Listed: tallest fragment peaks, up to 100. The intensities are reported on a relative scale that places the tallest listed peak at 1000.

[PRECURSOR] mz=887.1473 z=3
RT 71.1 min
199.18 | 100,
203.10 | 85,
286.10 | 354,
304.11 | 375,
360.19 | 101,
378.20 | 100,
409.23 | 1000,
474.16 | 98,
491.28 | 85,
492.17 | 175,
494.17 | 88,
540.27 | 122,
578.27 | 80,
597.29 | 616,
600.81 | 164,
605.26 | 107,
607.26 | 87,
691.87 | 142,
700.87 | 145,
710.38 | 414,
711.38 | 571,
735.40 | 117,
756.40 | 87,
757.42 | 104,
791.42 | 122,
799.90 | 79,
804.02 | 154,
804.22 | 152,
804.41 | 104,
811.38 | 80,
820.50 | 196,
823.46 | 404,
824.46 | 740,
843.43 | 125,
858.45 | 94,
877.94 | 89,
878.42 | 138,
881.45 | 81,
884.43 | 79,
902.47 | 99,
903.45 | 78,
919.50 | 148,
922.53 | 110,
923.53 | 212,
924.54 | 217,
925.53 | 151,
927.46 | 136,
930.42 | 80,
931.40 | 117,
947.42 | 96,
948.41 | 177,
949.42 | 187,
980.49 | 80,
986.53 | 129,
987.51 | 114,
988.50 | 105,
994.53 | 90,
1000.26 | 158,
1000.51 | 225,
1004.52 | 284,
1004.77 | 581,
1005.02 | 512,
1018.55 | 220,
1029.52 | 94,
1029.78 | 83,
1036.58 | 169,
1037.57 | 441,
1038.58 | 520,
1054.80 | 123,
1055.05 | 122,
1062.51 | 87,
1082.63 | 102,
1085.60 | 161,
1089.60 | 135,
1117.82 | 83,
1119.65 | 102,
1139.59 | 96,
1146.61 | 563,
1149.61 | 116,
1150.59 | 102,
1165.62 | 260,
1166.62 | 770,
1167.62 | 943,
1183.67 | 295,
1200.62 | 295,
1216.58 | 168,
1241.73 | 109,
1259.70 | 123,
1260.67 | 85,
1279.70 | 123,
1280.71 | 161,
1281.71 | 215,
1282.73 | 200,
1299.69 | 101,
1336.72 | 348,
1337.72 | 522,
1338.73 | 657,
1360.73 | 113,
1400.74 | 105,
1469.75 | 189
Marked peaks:
y4	491.28
y7	791.42
y8	919.50
y9	1018.55
y10	1089.60
y11	1146.61
y12	1259.70
y13	1360.73
y23^2	1165.62
b7	757.42
b10	986.53
b11	1085.60
b12	1200.62
b12^2	600.81
b13	1299.69
b14	1400.74
b14^2	700.87
y8-NH3	902.47
b14-H2O^2	691.87
a2	203.10
Potential peptides:
- ETVATRVTGAVDVTLGAVQNSVDKTK: very strong
Modified residues: none | Elemental formula: C112H195N33O41 | Monoisotopic mass: 2658.4188 Da | Mass error: +0.5 ppm | Explained intensity: 16% | From protein: Perilipin-3 (Plin3, Q9DBG5) | Position in protein: 145-170 | Observed mass: 2658.420 Da

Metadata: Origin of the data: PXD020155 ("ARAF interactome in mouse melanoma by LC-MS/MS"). Species: Mus musculus. The enzyme used for digestion was trypsin. Which instrument and fragmentation? Q Exactive HF-X and HCD.